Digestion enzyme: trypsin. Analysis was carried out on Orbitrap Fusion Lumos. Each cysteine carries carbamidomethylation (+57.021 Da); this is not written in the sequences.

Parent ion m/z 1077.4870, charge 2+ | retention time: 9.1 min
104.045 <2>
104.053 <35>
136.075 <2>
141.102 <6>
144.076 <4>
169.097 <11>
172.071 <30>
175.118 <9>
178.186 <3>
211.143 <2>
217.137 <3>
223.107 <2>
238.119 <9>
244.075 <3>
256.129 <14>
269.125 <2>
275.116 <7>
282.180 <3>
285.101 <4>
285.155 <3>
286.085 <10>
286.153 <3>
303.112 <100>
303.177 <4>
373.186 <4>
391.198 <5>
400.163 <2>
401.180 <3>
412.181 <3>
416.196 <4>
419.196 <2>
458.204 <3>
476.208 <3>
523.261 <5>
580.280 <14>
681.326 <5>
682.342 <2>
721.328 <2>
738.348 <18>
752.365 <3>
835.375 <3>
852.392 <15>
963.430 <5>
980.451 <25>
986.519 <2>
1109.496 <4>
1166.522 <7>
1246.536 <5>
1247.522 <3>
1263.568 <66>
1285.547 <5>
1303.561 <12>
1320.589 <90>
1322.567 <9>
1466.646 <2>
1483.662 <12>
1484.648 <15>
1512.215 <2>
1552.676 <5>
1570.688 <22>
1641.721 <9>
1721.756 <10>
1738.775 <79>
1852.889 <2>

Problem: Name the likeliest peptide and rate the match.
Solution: NGMLPASYGPGEQNGTGGYQR (prob. 99%)

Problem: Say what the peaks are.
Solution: 104.053 = Imm-M, 136.075 = Imm-Y, 141.102 = int. PA-CO, 144.076 = a2, 169.097 = int. PA, 172.071 = b2, 175.118 = y1, 211.143 = int. LP, 238.119 = int. PAS-H2O, 256.129 = int. PAS, 275.116 = a3, 282.180 = int. LPA, 285.101 = b3-H2O, 286.085 = b3-NH3, 286.153 = y2-NH3, 303.112 = b3, 303.177 = y2, 401.180 = int. QNGT, 412.181 = int. PGEQ, 416.196 = b4, 523.261 = y4, 580.280 = y5, 681.326 = y6, 721.328 = y7-NH3, 738.348 = y7, 835.375 = y8-NH3, 852.392 = y8, 963.430 = y9-NH3, 980.451 = y9, 1109.496 = y10, 1166.522 = y11, 1246.536 = y12-NH3, 1263.568 = y12, 1285.547 = b13-NH3, 1303.561 = y13-NH3, 1320.589 = y13, 1483.662 = y14, 1552.676 = y15-H2O, 1570.688 = y15, 1641.721 = y16, 1721.756 = y17-NH3, 1738.775 = y17

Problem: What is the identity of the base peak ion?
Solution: That's b3 at m/z 303.112, in other words the first 3 residues (NGM), charge 1+.

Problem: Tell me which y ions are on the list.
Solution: y1, y2, y4, y5, y6, y7, y8, y9, y10, y11, y12, y13, y14, y15, y16 and y17.

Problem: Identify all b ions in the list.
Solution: b2, b3 and b4.